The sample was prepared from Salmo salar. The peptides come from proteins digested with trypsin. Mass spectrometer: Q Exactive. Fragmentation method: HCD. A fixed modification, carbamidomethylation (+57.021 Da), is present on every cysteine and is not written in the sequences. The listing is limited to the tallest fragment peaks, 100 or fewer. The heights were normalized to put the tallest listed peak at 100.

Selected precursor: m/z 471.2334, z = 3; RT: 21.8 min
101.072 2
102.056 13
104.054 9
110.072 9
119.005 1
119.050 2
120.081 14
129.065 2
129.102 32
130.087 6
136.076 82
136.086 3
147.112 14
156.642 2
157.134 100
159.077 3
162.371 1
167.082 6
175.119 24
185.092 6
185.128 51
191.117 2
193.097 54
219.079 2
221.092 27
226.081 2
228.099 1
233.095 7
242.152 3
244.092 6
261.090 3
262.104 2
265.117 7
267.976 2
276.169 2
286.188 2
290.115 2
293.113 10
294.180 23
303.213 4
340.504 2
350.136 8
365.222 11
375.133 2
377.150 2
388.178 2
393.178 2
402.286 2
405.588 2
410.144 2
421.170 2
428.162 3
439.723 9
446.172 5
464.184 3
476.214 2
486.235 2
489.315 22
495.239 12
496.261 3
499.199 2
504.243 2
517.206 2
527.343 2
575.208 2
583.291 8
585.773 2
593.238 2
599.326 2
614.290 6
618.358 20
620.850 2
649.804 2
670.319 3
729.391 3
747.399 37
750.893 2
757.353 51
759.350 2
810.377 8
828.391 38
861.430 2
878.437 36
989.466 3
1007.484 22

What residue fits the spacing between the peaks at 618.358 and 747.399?
The gap comes to 129.041. The residue that fits is glutamate (E), residue mass 129.043.

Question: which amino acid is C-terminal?
R, that is, arginine.

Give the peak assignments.
175.12 y1, 303.21 y2, 402.29 y3, 489.32 y4, 618.36 y5, 747.40 y6, 878.44 y7, 439.72 y7++, 1007.48 y8, 504.24 y8++, 585.77 y9++, 614.29 y10++, 649.80 y11++, 185.13 b2, 242.15 b3, 286.19 y2-NH3, 729.39 y6-H2O, 989.47 y8-H2O, 495.24 y8-H2O++, 157.13 a2, 101.07 int AG-CO, 129.07 int AG, 193.10 int GY-CO, 221.09 int GY, 233.10 int EM-CO, 261.09 int EM, 265.12 int YE-CO, 293.11 int YE, 350.14 int GYE, 421.17 int AGYE, 102.06 Imm-E, 104.05 Imm-M, 136.08 Imm-Y

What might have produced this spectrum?
- LAGYEMEESVKR [99%]

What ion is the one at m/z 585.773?
Identity of m/z 585.773: y9++ - the last 9 residues (YEMEESVKR), charge 2+.

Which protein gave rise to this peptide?
Annexin (LOC123739485, A0ABM3EFF0), residues 212 to 223 (shared; other genes: 4).

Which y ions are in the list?
y1, y2, y3, y4, y5, y6, y7, y8, y9, y10 and y11.

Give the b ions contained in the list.
b2 and b3.